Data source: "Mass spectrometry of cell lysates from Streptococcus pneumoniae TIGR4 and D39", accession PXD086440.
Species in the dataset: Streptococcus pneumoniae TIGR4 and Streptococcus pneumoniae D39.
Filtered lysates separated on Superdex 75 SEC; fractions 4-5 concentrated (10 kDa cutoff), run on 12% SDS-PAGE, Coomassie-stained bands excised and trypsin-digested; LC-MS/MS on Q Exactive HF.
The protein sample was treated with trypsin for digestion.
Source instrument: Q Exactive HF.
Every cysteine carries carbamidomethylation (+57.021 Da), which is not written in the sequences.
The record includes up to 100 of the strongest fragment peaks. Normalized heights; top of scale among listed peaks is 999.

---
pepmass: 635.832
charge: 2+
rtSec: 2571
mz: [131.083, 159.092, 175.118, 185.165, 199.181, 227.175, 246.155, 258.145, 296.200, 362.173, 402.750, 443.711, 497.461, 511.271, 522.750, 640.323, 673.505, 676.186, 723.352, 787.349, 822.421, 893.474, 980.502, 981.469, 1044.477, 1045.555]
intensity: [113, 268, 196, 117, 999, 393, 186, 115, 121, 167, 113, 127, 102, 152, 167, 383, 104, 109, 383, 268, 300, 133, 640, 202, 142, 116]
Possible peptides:
1. LLSAVM(ox)EQHAR (prob. 0.99)
Mods: oxidation on M6 | Monoisotopic mass: 1269.6500 Da | Bonds covered: 7 of 10 | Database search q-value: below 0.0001 | Taxon: Streptococcus pneumoniae | Precursor neutral mass: 1269.649 Da | Residues whose order the peaks leave open: S3-A4, Q8-H9
Fragment ions: 175.118 is y1 | 246.155 is y2 | 511.271 is y4 | 640.323 is y5 | 787.349 is y6 | 443.711 is y7^2 | 1044.477 is y9 | 522.750 is y9^2 | 227.175 is b2 | 723.352 is y6-64 | 822.421 is y7-64 | 296.200 is b3-18 | 199.181 is a2 | 258.145 is int SAV